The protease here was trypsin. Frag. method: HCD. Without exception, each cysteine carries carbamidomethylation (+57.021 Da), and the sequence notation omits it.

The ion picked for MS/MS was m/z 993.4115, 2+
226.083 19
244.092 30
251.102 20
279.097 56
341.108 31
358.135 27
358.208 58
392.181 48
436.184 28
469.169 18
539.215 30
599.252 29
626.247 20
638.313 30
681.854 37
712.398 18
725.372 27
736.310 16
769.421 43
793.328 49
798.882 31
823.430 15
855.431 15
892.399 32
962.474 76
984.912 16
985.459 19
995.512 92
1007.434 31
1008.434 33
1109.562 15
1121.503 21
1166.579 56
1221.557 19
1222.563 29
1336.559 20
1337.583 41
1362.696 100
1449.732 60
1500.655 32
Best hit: ENDQYDTLDVGHYCEK
Conf.: 0.99
Formula: C83H120N22O33S | Theoretical neutral mass: 1984.8109 Da | Error: -1.2 ppm | Backbone bonds with an ion: 9 of 15 | Residues the ladder does not order: E1-N2, D3-Y5, T7-L8, C14-K16
Peak assignments:
226.083	b2-H2O
244.092	b2
341.108	b3-H2O
358.135	internal-NDQ
436.184	y3
469.169	b4-H2O
599.252	y4
736.310	y5
793.328	y6
892.399	y7
984.912	parent-NH3^2
1007.434	y8
1008.434	y8 iso1
1221.557	y10
1222.563	y10 iso1
1336.559	y11